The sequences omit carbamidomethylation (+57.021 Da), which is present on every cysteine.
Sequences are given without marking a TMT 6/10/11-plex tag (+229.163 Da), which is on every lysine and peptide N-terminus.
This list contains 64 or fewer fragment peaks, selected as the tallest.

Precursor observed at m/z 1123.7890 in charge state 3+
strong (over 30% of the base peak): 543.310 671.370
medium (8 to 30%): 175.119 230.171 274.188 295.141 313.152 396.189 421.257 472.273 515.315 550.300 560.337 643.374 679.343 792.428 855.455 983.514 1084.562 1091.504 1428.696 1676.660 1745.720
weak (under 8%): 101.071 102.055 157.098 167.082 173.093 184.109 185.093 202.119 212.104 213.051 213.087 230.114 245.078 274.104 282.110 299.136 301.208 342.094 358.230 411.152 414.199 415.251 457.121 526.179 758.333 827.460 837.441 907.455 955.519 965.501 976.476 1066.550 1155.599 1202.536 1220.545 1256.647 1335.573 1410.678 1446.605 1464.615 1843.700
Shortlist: {"AGGGAQPSQTATGDPS[Phospho]DEDEDS[Phospho]DLEEFVR": "almost certain"}
Mods: phosphorylation on S16 and phosphorylation on S22 | Formula: C128[13C]4H204N35[15N]O63P2 | Monoisotopic mass: 3368.3446 Da | Precursor mass error: +0.2 ppm | Matched intensity: 86% | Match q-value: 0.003 | Protein match: UV-stimulated scaffold protein A (UVSSA, Q2YD98) | Protein positions: 266-294 | Stretches of unproven order: P7-S8, G13-D14, P15-S22
Peak labels: 175.12 y1, 274.19 y2, 421.26 y3, 550.30 y4, 679.34 y5, 792.43 y6, 907.46 y7, 301.21 b1, 358.23 b2, 415.25 b3, 472.27 b4, 543.31 b5, 671.37 b6, 855.46 b8, 983.51 b9, 1084.56 b10, 1155.60 b11, 1256.65 b12, 1428.70 b14, 976.48 y8-H3PO4, 1091.50 y9-H3PO4, 1220.55 y10-H3PO4, 1335.57 y11-H3PO4, 1464.62 y12-H3PO4, 1843.70 y15-H3PO4, 837.44 b8-H2O, 965.50 b9-H2O, 1066.55 b10-H2O, 1410.68 b14-H2O, 515.32 a5, 643.37 a6, 827.46 a8, 955.52 a9, 157.10 int PS-CO, 167.08 int PS-H2O, 173.09 int TA, 185.09 int PS, 202.12 int QT-CO, 212.10 int QT-H2O, 213.09 int DP, 230.11 int QT, 245.08 int DE, 274.10 int TGD, 295.14 int QPS-H2O, 313.15 int QPS, 414.20 int PSQT, 101.07 imm. Q, 102.06 imm. E, 230.17 intact tag

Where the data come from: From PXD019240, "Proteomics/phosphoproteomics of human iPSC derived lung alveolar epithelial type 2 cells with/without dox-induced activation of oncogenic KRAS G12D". Species sampled: Homo sapiens. Recorded for this sample: strain: iPSC line with NKX2-1 GFP and SFTPC tdTomato reporters; material: iPSC-derived alveolar epithelial type 2 cells; genotype: doxycycline-inducible KRAS G12D in AAVS1; extract: phosphopeptide enrichment; tmt mix: doxycycline vs vehicle. Enzyme used for proteolysis: trypsin. Acquisition was done on Q Exactive HF-X. Fragments with a clear isotope pattern were recalculated as singly charged ions.